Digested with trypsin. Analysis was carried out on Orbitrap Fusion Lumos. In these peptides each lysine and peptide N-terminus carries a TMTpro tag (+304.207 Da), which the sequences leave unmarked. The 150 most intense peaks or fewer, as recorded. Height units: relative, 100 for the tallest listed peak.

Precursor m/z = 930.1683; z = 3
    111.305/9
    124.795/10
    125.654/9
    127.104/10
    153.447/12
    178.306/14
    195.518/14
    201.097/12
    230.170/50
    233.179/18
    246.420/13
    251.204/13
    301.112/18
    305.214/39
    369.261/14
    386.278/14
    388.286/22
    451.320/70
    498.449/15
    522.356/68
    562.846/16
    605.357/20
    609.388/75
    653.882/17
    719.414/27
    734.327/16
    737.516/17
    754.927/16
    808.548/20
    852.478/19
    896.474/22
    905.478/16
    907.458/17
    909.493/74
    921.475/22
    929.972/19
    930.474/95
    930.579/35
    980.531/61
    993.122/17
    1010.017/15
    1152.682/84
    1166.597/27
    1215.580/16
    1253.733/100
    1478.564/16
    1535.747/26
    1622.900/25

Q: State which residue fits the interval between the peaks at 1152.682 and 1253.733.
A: A residue mass of 101.048, that of threonine (T), matches the observed gap of 101.051.

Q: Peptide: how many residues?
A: The peptide is 21 residues long.

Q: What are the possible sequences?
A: KAGGTETPSANGEAGGGESAK
ID confidence: confident
Runners-up: n/a

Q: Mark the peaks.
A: {"451.320": "y1", "522.356": "y2", "609.388": "y3", "852.478": "y6", "909.493": "y7", "980.531": "y8", "1166.597": "y10", "1535.747": "y14", "737.516": "b1", "369.261": "b1^2", "808.548": "b2", "1152.682": "b6", "1253.733": "b7", "719.414": "b9^2", "754.927": "b10^2", "1622.900": "b11", "896.474": "b13-17^2", "301.112": "internal NGE", "305.214": "cleaved tag"}

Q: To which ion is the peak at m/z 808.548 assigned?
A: The signal at m/z 808.548 corresponds to b2, namely the first 2 residues (KA), charge 1+.

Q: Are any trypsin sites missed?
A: Cleavage did not occur after K1; the total is 1.

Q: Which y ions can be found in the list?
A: y1, y2, y3, y6, y7, y8, y10 and y14.